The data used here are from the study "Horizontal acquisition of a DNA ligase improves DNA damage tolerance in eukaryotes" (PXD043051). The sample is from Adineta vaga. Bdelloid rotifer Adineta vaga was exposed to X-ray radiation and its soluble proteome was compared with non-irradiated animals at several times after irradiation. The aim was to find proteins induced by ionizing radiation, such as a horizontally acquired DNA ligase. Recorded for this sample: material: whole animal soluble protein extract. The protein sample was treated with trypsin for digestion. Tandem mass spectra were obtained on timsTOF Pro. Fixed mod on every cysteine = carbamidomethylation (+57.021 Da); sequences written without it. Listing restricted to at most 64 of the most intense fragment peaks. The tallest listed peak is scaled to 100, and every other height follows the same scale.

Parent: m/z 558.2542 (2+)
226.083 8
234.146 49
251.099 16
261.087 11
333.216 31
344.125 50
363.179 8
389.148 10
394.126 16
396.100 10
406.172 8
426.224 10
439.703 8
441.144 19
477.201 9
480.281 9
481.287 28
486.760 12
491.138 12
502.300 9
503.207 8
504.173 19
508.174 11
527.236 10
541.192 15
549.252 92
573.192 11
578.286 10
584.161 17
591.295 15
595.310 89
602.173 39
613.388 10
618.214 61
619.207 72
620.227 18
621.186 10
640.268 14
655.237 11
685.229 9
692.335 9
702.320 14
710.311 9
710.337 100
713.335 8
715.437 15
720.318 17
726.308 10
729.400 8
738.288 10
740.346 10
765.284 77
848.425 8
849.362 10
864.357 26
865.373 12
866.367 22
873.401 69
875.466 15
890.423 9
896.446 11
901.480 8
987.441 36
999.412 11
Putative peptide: QNYDDFVSK
Estimated confidence: 99%
Runners-up: none found
Modified residues: none
Chemical formula: C49H70N12O18
Matched intensity: 58%
Bonds covered: 7 of 8
Measured neutral mass: 1114.494 Da
Peak identities:
226.083 8 "b2-NH3+"
234.146 49 "y2+"
251.099 16 "n/a"
261.087 11 "n/a"
333.216 31 "y3+"
344.125 50 "n/a"
363.179 8 "n/a"
389.148 10 "b3-NH3+"
394.126 16 "int. YDD"
396.100 10 "n/a"
406.172 8 "b3+"
426.224 10 "n/a"
439.703 8 "n/a"
441.144 19 "n/a"
477.201 9 "int. DDFV"
480.281 9 "y4+"
481.287 28 "n/a"
486.760 12 "n/a"
491.138 12 "n/a"
502.300 9 "n/a"
503.207 8 "n/a"
504.173 19 "b4-NH3+"
508.174 11 "n/a"
527.236 10 "n/a"
541.192 15 "int. YDDF"
549.252 92 "precursor-H2O++"
573.192 11 "n/a"
578.286 10 "y5-NH3+"
584.161 17 "n/a"
591.295 15 "n/a"
595.310 89 "y5+"
602.173 39 "n/a"
613.388 10 "n/a"
618.214 61 "b5-H2O+"
619.207 72 "b5-NH3+"
620.227 18 "n/a"
621.186 10 "n/a"
640.268 14 "n/a"
655.237 11 "n/a"
685.229 9 "n/a"
692.335 9 "y6-H2O+"
702.320 14 "n/a"
710.311 9 "n/a"
710.337 100 "y6+"
713.335 8 "n/a"
715.437 15 "n/a"
720.318 17 "n/a"
726.308 10 "n/a"
729.400 8 "n/a"
738.288 10 "n/a"
740.346 10 "n/a"
765.284 77 "b6-H2O+"
848.425 8 "n/a"
849.362 10 "n/a"
864.357 26 "b7-H2O+"
865.373 12 "n/a"
866.367 22 "n/a"
873.401 69 "y7+"
875.466 15 "n/a"
890.423 9 "n/a"
896.446 11 "n/a"
901.480 8 "n/a"
987.441 36 "y8+"
999.412 11 "n/a"